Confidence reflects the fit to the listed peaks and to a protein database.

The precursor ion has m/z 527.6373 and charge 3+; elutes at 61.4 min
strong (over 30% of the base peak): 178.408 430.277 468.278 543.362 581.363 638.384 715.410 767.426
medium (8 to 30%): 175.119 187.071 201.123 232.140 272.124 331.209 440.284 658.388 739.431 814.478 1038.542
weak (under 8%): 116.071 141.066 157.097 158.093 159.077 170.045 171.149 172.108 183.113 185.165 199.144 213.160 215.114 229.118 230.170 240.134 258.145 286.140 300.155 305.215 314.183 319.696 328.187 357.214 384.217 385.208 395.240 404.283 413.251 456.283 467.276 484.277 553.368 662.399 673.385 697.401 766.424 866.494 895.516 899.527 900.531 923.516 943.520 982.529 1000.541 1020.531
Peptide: (+304.21)-YIGEVGDIVVGR (99%)
PTMs: a TMTpro tag on the N-terminus | Monoisotopic mass: 1579.8894 Da | Error: +0.4 ppm | Explained intensity: 90% | Bonds covered: 11 of 11 | Protein match: Exosome complex component RRP4 (EXOSC2, Q13868) | Measured neutral mass: 1579.890 Da | Residues whose order the peaks leave open: none
Assignments: 157.10: int. VG, 158.09: y1-NH3+, 159.08: int. GE-CO, 171.15: int. VV-CO, 175.12: y1+, 185.17: int. IV-CO, 187.07: int. GE, 199.14: int. VV, 201.12: int. EV-CO, 213.16: int. IV, 215.11: y2-NH3+, 229.12: int. EV, 232.14: y2+, 272.12: int. VGD, 286.14: int. GEV, 300.16: int. IGE, 305.22: tag ion, 314.18: y3-NH3+, 328.19: int. DIV, 331.21: y3+, 385.21: int. VGDI, 413.25: y4-NH3+, 430.28: y4+, 440.28: a1+, 468.28: b1+, 543.36: y5+, 553.37: a2+, 581.36: b2+, 638.38: b3+, 658.39: y6+, 697.40: y7-H2O+, 715.41: y7+, 739.43: a4+, 767.43: b4+, 814.48: y8+, 866.49: b5+, 895.52: a6+, 923.52: b6+, 943.52: y9+, 982.53: y10-H2O+, 1000.54: y10+, 1020.53: b7-H2O+, 1038.54: b7+

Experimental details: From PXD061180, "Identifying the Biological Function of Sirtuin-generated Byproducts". Material from Homo sapiens was analysed. Recorded for this sample: strain: HCT116; material: cell lysate; extract: soluble fraction after 48-58 °C heat gradient; multiplexed treatments: water control, O-acetyl-ADP-ribose, ADP-ribose, nicotinamide, NAD, AMP (1 mM each). Proteins were proteolysed with trypsin. Recorded with HCD fragmentation (instrument: Orbitrap Fusion Lumos).